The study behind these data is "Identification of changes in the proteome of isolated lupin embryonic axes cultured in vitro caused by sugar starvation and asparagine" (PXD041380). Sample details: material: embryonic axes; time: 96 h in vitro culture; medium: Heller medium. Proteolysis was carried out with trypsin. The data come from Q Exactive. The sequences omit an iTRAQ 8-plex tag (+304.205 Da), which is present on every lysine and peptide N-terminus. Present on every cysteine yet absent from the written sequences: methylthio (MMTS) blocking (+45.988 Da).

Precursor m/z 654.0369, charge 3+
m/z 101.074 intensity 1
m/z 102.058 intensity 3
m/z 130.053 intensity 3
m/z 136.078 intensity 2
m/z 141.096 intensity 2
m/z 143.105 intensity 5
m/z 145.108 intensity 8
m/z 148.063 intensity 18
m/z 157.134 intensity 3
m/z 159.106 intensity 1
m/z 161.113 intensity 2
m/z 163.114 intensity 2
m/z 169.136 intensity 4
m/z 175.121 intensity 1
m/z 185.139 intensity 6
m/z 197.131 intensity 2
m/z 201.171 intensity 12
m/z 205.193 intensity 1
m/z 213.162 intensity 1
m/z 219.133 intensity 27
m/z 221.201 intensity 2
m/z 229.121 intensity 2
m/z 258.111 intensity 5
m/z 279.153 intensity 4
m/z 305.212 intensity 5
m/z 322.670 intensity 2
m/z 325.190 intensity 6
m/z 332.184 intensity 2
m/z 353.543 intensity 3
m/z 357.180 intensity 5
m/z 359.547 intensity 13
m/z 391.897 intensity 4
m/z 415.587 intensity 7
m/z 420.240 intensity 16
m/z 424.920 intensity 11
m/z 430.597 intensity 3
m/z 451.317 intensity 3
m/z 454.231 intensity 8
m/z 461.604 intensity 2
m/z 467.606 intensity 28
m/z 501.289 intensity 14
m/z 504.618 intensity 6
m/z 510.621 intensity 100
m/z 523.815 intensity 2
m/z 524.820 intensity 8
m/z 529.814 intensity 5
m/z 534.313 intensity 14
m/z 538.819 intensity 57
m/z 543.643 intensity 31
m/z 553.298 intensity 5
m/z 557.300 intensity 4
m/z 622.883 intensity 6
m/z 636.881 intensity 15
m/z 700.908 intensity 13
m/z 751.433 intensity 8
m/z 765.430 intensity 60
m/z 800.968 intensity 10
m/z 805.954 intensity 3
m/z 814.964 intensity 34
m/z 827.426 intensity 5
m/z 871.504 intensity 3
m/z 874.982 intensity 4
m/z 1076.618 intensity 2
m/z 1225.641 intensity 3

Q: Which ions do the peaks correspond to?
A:
  148.063 y1 +E
  332.184 y3 +IA
  420.240 b1 +D
  557.300 b2 +H
  279.153 b2(2+)
  322.670 b3(2+) +S
  538.819 b4(2+) +K
  636.881 b6(2+) +PV
  700.908 b7(2+) +Q
  765.430 b8(2+) +E
  814.964 b9(2+) +V
  871.504 b10(2+) +I
  529.814 b4-18(2+)
  805.954 b9-18(2+)
  325.190 internal PVQ
  357.180 internal VQE
  454.231 internal PVQE
  553.298 internal PVQEV
  305.212 intact tag

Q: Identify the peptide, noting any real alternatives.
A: DHSKPVQEVIAE (99%)

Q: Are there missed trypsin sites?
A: None.